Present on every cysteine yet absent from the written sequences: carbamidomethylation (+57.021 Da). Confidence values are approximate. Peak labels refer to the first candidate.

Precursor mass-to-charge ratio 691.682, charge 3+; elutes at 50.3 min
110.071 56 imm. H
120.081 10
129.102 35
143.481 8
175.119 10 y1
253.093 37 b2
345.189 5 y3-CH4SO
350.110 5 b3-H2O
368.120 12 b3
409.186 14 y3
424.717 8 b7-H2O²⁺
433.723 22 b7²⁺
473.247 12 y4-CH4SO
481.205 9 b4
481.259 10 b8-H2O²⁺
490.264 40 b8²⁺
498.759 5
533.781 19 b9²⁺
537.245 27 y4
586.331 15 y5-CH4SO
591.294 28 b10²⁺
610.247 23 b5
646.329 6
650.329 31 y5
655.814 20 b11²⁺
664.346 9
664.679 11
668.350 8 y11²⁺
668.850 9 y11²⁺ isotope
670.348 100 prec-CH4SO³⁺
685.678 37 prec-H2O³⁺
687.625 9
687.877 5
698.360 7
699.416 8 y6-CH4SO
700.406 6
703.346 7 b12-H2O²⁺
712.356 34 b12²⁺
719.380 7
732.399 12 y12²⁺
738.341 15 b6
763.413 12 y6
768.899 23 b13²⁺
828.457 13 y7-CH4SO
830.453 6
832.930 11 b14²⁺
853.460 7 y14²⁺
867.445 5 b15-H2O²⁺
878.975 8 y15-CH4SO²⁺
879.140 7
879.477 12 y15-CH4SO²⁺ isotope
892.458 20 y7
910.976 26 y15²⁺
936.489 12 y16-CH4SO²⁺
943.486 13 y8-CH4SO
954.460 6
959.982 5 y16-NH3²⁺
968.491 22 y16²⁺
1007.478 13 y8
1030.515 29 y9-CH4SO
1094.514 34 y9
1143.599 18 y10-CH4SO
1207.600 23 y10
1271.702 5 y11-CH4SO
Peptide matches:
1. HDDLEKKLSDELLQSM[+15.9949]R, 0.99
Modified residues: oxidation on M16
Monoisotopic mass: 2072.0208 Da
Intensity explained: 87%
Protein: Chromosome condensation protein dpy-27 (dpy-27, P48996)
Neutral mass: 2072.024 Da

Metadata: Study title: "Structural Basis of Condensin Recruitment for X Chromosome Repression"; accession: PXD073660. Organism: Caenorhabditis elegans. Sample details: treatment: BS3 cross-linking; dose: 0.5 mM BS3; extract: in-gel trypsin digest of cross-linked bands. Proteins were cut into peptides with trypsin. For these measurements the instrument was Orbitrap Ascend.